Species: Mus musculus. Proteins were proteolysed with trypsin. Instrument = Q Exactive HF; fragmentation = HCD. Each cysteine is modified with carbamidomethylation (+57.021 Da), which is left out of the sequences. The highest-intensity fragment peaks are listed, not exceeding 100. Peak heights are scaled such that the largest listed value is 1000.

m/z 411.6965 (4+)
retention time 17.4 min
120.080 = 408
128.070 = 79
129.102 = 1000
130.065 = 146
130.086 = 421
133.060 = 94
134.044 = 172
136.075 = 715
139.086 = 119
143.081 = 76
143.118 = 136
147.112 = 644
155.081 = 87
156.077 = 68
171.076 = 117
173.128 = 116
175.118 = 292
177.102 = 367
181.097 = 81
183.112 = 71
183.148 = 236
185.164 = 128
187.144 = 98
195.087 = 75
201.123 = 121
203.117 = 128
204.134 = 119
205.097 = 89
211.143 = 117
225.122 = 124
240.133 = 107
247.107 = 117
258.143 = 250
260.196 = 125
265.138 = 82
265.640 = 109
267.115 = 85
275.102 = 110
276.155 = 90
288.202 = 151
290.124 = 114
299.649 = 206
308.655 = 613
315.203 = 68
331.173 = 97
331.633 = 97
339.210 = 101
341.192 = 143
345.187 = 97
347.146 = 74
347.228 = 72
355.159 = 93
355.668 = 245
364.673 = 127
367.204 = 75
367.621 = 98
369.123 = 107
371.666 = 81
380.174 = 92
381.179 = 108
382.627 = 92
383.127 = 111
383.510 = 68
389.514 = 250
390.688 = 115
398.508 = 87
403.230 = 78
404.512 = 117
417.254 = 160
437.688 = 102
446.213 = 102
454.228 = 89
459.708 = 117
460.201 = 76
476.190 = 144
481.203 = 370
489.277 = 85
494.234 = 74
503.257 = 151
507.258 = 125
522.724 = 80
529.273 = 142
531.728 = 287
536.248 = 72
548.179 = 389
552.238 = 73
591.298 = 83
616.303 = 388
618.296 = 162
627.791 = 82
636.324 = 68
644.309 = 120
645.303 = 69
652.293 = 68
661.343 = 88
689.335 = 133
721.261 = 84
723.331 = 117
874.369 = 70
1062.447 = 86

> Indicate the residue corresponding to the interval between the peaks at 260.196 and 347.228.
The gap comes to 87.032. The residue that fits is serine (S), residue mass 87.032.

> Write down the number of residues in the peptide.
A total of 14 residues.

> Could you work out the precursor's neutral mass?
The expression (m/z − 1.00728) × 4 evaluates to 1642.757 Da.

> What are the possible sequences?
NEKPLTSDDHCSLK
Probability correct: 99%

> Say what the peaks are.
129.102: y1-H2O; 130.086: y1-NH3; 147.112: y1; 260.196: y2; 347.228: y3; 355.159: b3-NH3; 380.174: y6^2; 437.688: y7^2; 481.203: y8^2; 507.258: y4; 522.724: y9-H2O^2; 531.728: y9^2; 627.791: y11-H2O^2; 644.309: y5; 874.369: y7; 1062.447: y9

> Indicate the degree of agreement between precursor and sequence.
Since the calculated m/z is 411.6978, the error works out to -3.2 ppm.

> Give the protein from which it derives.
Myomesin-1 (Myom1, Q62234), residues 1591 to 1604.